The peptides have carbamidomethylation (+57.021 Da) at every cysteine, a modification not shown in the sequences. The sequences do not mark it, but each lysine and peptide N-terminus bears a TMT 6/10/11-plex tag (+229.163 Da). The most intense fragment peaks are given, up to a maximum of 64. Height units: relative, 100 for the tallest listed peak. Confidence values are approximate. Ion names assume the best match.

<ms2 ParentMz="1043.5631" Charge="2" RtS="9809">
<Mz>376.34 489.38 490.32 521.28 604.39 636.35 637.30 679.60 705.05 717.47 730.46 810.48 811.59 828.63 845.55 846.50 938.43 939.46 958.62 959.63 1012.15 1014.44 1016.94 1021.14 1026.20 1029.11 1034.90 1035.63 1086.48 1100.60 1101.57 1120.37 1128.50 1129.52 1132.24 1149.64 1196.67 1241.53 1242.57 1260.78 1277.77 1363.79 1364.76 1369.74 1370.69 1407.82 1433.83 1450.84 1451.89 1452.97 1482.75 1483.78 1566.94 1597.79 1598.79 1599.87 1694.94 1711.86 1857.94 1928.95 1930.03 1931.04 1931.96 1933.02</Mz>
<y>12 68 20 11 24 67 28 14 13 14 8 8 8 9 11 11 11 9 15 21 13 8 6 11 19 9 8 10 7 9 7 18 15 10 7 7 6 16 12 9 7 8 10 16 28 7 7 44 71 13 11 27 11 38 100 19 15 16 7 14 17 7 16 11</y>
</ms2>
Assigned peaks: 376.34 is y1 +K, 489.38 is y2 +L, 604.39 is y3 +D, 717.47 is y4 +I, 845.55 is y5 +Q, 958.62 is y6 +L, 1363.79 is y9 +SQW(+3.99), 1450.84 is y10 +S, 521.28 is b2 +YQ, 636.35 is b3 +D, 810.48 is b5 +SS, 938.43 is b6 +Q, 1128.50 is b7 +W(+3.99), 1241.53 is b8 +L, 1369.74 is b9 +Q, 1482.75 is b10 +I, 1597.79 is b11 +D, 1433.83 is y10-NH3, 1034.90 is parent-H2O++, 490.32 is y2 isotope, 637.30 is b3 isotope, 1129.52 is b7 isotope, 1242.57 is b8 isotope
Top candidate: YQDSSQW(+3.99)LQIDLK
Conf.: highly likely, 90%
Modifications: oxidation to kynurenine on W7
Elemental formula: C88[13C]8H150N20[15N]2O29
Precursor error: -1.5 ppm
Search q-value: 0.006
Observed mass: 2085.112 Da
Stretches of unproven order: Y1-Q2

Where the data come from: The origin of the sample is Mus musculus. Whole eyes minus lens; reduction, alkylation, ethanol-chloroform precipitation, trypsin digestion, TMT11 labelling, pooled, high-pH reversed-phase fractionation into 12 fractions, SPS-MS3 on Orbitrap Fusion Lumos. Cleaved with trypsin. Instrument: Orbitrap Fusion Lumos, CID. Fragment tolerance: 0.5 m/z.